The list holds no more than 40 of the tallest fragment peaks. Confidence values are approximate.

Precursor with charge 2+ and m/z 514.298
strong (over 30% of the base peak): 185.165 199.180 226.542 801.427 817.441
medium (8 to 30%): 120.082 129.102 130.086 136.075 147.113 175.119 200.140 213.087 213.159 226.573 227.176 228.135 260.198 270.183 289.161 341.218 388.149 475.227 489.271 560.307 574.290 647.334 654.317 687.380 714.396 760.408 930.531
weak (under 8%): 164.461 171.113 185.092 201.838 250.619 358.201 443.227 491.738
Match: LLNLVGENR
Assignment confidence: 0.99
Intensity explained: 24%
Bonds covered: 6 of 8
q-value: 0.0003
Protein: Glycogen debranching enzyme (FOMPIDRAFT_128035, S8FR05)
Residues: 698-706
Neutral mass: 1026.581 Da
What each peak is:
175.119  y1+ +R
289.161  y2+ +N
475.227  y4+ +GE
574.290  y5+ +V
687.380  y6+ +L
801.427  y7+ +N
227.176  b2+ +LL
341.218  b3+ +N
199.180  a2+
270.183  LVG internal

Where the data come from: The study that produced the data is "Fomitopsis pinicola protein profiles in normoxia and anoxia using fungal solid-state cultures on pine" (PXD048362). The biological material was derived from Fomitopsis pinicola. The enzyme used for digestion was trypsin. Which instrument? Orbitrap Exploris 480.